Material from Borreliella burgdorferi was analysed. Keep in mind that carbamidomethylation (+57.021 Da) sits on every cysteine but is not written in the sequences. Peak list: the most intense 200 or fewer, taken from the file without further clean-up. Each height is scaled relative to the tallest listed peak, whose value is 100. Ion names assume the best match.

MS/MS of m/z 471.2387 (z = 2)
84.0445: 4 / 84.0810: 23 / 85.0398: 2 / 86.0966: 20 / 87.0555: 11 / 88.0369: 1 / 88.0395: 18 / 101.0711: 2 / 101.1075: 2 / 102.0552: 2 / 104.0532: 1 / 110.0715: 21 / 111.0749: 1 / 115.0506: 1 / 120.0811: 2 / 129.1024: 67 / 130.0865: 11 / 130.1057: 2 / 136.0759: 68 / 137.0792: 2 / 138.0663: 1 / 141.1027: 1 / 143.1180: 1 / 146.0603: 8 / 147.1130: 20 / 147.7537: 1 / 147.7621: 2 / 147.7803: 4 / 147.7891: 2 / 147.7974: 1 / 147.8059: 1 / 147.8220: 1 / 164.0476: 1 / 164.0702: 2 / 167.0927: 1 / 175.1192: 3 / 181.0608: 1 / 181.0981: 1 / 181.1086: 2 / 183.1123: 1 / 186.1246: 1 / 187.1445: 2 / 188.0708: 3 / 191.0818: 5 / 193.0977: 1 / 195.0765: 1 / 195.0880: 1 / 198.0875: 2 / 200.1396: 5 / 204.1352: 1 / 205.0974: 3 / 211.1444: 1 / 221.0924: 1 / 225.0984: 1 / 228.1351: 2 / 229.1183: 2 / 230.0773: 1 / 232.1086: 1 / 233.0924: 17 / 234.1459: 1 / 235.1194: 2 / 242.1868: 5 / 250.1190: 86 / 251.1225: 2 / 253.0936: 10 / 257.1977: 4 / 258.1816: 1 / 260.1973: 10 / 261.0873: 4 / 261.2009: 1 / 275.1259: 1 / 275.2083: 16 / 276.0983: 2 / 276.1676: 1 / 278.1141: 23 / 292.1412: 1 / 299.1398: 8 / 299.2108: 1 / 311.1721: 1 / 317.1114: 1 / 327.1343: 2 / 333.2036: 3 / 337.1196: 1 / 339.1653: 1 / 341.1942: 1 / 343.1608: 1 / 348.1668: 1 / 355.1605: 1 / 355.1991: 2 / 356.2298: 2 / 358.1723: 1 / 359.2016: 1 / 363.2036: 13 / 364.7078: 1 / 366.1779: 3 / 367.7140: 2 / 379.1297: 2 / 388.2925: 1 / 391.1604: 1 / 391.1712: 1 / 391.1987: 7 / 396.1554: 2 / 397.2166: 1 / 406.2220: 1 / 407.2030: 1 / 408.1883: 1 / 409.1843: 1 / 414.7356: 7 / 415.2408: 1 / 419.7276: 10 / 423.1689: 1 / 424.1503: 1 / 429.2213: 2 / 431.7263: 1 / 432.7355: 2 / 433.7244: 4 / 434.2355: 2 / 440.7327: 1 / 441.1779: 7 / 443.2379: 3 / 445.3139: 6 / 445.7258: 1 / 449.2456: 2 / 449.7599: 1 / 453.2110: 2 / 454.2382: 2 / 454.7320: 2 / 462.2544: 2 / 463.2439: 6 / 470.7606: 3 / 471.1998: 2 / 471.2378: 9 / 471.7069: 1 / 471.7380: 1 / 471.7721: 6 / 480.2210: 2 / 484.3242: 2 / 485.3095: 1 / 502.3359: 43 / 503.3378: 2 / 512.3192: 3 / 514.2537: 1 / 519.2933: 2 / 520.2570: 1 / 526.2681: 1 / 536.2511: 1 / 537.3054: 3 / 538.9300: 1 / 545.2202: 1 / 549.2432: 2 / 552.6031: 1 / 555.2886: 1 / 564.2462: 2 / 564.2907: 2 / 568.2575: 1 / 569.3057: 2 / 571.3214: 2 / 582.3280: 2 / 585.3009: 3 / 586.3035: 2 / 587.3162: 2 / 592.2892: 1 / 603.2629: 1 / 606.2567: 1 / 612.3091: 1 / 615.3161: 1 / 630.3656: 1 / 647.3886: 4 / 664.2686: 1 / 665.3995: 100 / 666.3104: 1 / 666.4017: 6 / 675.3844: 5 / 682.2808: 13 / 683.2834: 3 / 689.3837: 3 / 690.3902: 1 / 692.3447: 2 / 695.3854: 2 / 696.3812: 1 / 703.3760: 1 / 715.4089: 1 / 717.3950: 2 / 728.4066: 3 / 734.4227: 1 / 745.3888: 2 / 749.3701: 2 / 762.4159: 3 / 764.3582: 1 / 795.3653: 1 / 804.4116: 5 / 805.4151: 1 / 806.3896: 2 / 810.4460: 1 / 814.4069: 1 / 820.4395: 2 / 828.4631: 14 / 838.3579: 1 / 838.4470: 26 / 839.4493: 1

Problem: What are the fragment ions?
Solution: immonium K-NH3 = 84.0810; immonium L/I = 86.0966; immonium N = 87.0555; immonium K = 101.1075; immonium M = 104.0532; immonium Y = 136.0759; immonium Y iso1 = 137.0792; y2-H2O = 242.1868; y2 = 260.1973; y2 iso1 = 261.2009; y5^2 = 333.2036; y3-H2O = 356.2298; y6-H2O^2 = 367.7140; parent^2 = 471.2378; parent^2 iso1 = 471.7380; y4-H2O = 484.3242; y4-NH3 = 485.3095; y4 = 502.3359; y4 iso1 = 503.3378; y5 = 665.3995; y5 iso1 = 666.4017; y6-H2O = 734.4227

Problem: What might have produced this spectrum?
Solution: [Acetyl]-M[Oxidation]SYKNKL, probability 90%

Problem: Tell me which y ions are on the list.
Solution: y2, y4 and y5.

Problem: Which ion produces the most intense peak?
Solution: Assignment for m/z 665.3995: y5, i.e. the last 5 residues (YKNKL), charge 1+.

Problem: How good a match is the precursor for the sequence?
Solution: Compared with the calculated m/z (471.2417), the error amounts to -6.3 ppm.

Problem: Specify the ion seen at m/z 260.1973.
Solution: The ion observed at m/z 260.1973 is y2. It represents the last 2 residues (KL), charge 1+.